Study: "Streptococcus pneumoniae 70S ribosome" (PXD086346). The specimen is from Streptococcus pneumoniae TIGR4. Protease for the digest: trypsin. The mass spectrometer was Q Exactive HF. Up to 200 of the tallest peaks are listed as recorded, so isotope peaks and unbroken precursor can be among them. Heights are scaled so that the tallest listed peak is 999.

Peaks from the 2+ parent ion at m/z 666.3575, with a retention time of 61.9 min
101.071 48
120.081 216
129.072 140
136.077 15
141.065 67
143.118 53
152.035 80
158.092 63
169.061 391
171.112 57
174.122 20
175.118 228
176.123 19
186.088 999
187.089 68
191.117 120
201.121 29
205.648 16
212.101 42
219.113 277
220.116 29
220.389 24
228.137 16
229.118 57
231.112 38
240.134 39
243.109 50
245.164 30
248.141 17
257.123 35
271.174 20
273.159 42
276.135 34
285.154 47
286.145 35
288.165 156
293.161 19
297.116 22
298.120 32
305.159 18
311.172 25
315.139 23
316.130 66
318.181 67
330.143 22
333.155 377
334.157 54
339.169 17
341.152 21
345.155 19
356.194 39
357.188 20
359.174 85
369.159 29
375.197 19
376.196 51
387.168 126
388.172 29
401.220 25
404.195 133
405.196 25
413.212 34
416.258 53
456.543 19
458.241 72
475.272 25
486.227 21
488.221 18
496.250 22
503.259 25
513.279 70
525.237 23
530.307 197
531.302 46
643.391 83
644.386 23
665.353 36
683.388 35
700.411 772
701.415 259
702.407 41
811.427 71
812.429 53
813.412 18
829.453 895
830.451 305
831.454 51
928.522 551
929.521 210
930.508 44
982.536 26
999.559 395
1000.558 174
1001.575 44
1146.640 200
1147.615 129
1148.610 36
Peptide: GQFAVEGINQLR
Confidence: confident
Chemical formula: C58H94N18O18
Calculated mass: 1330.6993 Da
Precursor mass error: +0.8 ppm
Bonds covered: 9 of 11
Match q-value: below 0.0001
Organism: Streptococcus pneumoniae
Order not fixed by the main ion series: G1-Q2, Q10-L11
Identified fragments: 186.088 b2, 829.453 y7, 700.411 y6, 928.522 y8, 999.559 y9, 169.061 b2-NH3, 333.155 b3, 830.451 y7 isotope, 219.113 int(FA), 701.415 y6 isotope, 175.118 y1, 120.081 Imm-F, 929.521 y8 isotope, 1146.640 y10, 530.307 y4, 1000.558 y9 isotope, 404.195 b4, 387.168 b4-NH3, 191.117 int(FA-CO), 643.391 y5, 513.279 y4-NH3, 187.089 b2 isotope, 318.181 int(FAV), 316.130 b3-NH3, 158.092 a2, 171.112 int(AV), 229.118 int(VE), 334.157 b3 isotope, 143.118 int(AV-CO), 416.258 y3, 376.196 a4, 831.454 y7 2nd isotope, 243.109 int(NQ), 101.071 Imm-Q, 285.154 int(GIN), 356.194 int(INQ), 683.388 y6-NH3, 413.212 int(GINQ), 276.135 int(QF), 388.172 b4-NH3 isotope, 220.116 int(FA) isotope, 982.536 y9-NH3, 503.259 b5, 405.196 b4 isotope, 315.139 b3-H2O, 486.227 b5-NH3, 271.174 y2-NH3, 176.123 y1 isotope, 305.159 a3, 248.141 int(QF-CO), 228.137 int(IN)